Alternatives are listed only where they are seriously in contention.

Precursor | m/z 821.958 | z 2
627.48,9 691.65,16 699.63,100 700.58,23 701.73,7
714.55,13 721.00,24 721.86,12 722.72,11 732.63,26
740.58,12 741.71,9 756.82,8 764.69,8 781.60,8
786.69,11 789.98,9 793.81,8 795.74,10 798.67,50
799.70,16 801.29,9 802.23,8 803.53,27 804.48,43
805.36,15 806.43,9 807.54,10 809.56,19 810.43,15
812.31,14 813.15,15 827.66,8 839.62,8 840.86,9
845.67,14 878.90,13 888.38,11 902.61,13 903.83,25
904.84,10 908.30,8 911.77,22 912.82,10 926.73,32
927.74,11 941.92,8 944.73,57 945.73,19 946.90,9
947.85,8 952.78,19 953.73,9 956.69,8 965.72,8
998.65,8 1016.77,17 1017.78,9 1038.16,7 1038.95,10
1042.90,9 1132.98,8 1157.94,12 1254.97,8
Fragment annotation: y(6) 699.63 | y(7) 798.67 | y(8) 911.77 | y(9) 1042.90 | y(10) 1157.94 | b(7) 732.63 | b(8) 845.67 | b(9) 944.73 | y(7)-NH3 781.60 | b(7)-H2O 714.55 | b(8)-H2O 827.66 | b(9)-H2O 926.73 | precursor-H2O++ 813.15 | y(6) iso1 700.58 | y(7) iso1 799.70 | y(8) iso1 912.82 | b(9)-H2O iso1 927.74 | b(9) iso1 945.73
ID: SLLTADMLVPNVELK - 99%
Modifications: none | Formula: C73H127N17O23S | Monoisotopic mass: 1641.9011 Da | Backbone bonds with an ion: 5 of 14 | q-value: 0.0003 | Observed mass: 1641.901 Da | Order not fixed by the main ion series: S1-A5, P10-K15

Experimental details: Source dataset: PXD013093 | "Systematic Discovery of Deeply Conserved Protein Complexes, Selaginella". Species of origin: Selaginella moellendorffii. The enzyme used for digestion was trypsin. The peptides were measured on Orbitrap Fusion Lumos. Low-resolution MS/MS; allow 0.5 m/z on fragment masses.